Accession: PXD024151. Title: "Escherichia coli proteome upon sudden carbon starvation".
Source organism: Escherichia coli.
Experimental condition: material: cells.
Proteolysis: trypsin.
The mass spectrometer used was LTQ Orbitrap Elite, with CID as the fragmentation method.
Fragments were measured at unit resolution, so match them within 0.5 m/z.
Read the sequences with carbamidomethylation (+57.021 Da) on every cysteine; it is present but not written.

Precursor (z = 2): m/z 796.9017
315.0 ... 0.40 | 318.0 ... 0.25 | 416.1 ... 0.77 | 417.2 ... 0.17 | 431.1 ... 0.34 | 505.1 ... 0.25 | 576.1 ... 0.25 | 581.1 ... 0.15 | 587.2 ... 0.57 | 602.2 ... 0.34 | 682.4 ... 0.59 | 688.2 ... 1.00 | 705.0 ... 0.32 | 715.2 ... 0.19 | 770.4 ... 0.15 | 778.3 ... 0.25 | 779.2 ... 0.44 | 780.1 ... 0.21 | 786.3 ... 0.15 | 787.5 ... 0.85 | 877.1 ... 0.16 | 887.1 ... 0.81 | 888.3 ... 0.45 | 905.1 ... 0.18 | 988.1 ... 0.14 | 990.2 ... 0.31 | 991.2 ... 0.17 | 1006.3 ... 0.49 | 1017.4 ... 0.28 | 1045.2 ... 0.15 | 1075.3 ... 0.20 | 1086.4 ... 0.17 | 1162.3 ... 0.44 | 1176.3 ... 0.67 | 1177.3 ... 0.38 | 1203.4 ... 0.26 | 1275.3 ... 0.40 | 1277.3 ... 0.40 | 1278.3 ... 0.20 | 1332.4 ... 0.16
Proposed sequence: [Delta:H(2)C(2)]-AYEDAETVTGVINGK - probable
Modified residues: an acetaldehyde adduct on the N-terminus
Precursor error: +10.0 ppm
Explained intensity: 50%
Protein: Small ribosomal subunit protein bS1 (rpsA, P0AG69)
Location: 101-115
Precursor neutral mass: 1591.789 Da
Order not fixed by the main ion series: A1-Y2, T7-V8, G10-V11, N13-K15
Interpreted peaks: y3 at 318.0; y4 at 431.1; b4 at 505.1; b5 at 576.1; y6 at 587.2; y12²⁺ at 602.2; y7 at 688.2; b6 at 705.0; precursor-H2O²⁺ at 787.5; y9 at 888.3; b8 at 905.1; b9 at 1006.3; y10 at 1017.4; b10-H2O at 1045.2; b11 at 1162.3; y12 at 1203.4; b12 at 1275.3; y13 at 1332.4